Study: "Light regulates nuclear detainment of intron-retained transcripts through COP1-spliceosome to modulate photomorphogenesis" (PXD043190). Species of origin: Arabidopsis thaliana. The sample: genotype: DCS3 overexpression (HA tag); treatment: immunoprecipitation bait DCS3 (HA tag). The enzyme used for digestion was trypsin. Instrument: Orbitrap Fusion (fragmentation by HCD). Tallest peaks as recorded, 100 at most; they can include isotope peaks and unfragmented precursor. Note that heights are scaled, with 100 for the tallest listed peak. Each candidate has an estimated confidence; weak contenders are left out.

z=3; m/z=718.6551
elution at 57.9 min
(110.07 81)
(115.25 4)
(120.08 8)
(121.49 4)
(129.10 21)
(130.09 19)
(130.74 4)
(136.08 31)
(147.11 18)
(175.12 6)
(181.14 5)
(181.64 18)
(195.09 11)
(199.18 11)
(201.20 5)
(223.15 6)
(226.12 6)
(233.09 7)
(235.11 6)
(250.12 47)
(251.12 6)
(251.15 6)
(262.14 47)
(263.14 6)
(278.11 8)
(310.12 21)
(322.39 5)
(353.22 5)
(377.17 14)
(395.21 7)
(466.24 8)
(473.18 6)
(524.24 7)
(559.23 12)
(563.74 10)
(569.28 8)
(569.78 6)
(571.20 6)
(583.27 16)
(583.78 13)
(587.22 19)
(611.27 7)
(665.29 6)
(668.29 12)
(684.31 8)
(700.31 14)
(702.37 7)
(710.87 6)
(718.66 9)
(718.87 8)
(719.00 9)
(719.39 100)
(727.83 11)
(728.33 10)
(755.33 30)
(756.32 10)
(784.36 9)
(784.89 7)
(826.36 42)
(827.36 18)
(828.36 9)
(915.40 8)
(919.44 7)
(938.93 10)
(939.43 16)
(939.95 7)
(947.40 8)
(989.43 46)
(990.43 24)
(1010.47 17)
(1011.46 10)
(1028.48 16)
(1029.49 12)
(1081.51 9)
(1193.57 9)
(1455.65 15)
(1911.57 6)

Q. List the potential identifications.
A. NYDGHIAGSLHYASGSFDDK
Confidence in the match: confident
Other contenders: none

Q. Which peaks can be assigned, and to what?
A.
imm H	110.07
imm F	120.08
y1-H2O	129.10
y1-NH3	130.09
imm Y	136.08
y1	147.11
internal GH	195.09
internal HI-CO	223.15
internal YA	235.11
a2	250.12
a2 M+1	251.12
internal HI	251.15
y2	262.14
y2 M+1	263.14
b2	278.11
internal DGH	310.12
y3	377.17
internal GSLH	395.21
internal YDGH	473.18
y4	524.24
y10²⁺	563.74
b11²⁺	583.27
b11²⁺ M+1	583.78
b5	587.22
y5	611.27
y6	668.29
b6	700.31
y14²⁺	727.83
y14²⁺ M+1	728.33
y7	755.33
y15²⁺	784.36
y8	826.36
y8 M+1	827.36
y8 M+2	828.36
b9	915.40
y18²⁺	938.93
y18²⁺ M+1	939.43
y9	989.43
y9 M+1	990.43
b10-H2O	1010.47
b10-NH3	1011.46
b10	1028.48
b10 M+1	1029.49

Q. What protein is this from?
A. Dual specificity phosphatase Cdc25 (CDC25, Q8GY31), residues 49 to 68; the same sequence is also encoded elsewhere (other genes: 2).